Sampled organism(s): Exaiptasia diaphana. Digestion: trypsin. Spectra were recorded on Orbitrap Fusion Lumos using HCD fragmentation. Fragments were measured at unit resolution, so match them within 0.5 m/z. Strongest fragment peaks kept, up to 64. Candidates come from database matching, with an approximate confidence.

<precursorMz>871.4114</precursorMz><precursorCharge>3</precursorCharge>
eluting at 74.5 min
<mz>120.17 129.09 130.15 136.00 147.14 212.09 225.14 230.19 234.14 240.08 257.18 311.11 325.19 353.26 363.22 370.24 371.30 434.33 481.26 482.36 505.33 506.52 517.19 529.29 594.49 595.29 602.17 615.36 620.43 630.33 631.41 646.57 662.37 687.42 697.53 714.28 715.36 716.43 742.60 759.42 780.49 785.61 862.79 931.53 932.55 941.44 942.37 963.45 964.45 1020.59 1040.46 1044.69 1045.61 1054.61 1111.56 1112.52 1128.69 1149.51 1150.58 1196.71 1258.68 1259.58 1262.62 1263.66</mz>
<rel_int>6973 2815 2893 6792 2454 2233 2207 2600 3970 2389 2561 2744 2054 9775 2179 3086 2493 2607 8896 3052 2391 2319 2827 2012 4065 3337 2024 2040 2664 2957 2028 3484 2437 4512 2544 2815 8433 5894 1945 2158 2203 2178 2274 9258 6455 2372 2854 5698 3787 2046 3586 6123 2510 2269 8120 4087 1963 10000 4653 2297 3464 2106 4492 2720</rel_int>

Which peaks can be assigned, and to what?
120.17,F immonium
129.09,y1-18
130.15,y1-17
136.00,Y immonium
147.14,y1
370.24,y4-18
517.19,y5
602.17,b5
646.57,y6
715.36,b6
742.60,y13-18^2 or y7-17
759.42,y7
931.53,y9
932.55,y9 13C
941.44,b8
1040.46,b9
1044.69,y10
1045.61,y10 13C
1111.56,b10
1112.52,b10 13C
1258.68,b11
1259.58,b11 13C

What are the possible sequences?
1. GEYDHLPEVAFYM[+15.9949]IGDIEEAVAK, probability 0.99

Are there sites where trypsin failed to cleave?
None.

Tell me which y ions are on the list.
y1, y5, y6, y7, y9 and y10.

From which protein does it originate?
ATP synthase subunit beta (A0A913WY50), residues 509 to 531.